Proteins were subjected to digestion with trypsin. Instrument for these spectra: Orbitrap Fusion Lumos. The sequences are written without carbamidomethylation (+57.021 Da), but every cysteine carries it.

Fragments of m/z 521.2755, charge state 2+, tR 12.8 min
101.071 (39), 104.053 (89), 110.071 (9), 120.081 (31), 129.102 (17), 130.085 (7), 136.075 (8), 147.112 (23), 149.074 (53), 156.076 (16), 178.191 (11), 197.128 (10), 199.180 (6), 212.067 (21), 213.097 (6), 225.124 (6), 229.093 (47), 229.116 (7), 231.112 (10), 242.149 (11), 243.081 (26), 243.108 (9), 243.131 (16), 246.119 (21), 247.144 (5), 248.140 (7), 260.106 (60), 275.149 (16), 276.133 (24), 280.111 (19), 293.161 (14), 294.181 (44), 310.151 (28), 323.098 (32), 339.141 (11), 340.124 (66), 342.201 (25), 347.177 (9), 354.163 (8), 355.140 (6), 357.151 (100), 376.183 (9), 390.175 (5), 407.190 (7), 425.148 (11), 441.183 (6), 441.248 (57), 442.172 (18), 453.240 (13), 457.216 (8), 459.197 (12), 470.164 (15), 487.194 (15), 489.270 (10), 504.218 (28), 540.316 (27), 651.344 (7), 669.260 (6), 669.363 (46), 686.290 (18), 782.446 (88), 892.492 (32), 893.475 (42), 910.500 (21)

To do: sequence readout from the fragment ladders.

The precursor appears at m/z 521.2755 with charge 2+; its neutral mass is 1040.536 Da.

y series from the C-terminal end, starting value H2O + H+ (19.018):
y1 147.112: +128.094 = K
y2 294.181: +147.069 = F
y3 441.248: +147.067 = F
y4 540.316: +99.068 = V
y5 669.363: +129.047 = E
y6 782.446: +113.083 = L/I
y7 910.500: +128.054 = Q
Gap from the last y ion to MH+: 131.04 = M

The peptide assignment is MQIEVFFK, for which the calculated mass is 1040.536 Da. Telling L from I takes more than these masses.

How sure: 99%
Annotation:
147.112 → y1
294.181 → y2
441.248 → y3
540.316 → y4
669.363 → y5
782.446 → y6
910.500 → y7
260.106 → b2
129.102 → y1-H2O
130.085 → y1-NH3
651.344 → y5-H2O
892.492 → y7-H2O
893.475 → y7-NH3
243.081 → b2-NH3
225.124 → internal-IE-H2O
229.116 → internal-EV
242.149 → internal-QI
243.131 → internal-IE
247.144 → internal-VF
342.201 → internal-IEV
376.183 → internal-EVF
489.270 → internal-IEVF
101.071 → imm. Q
104.053 → imm. M
120.081 → imm. F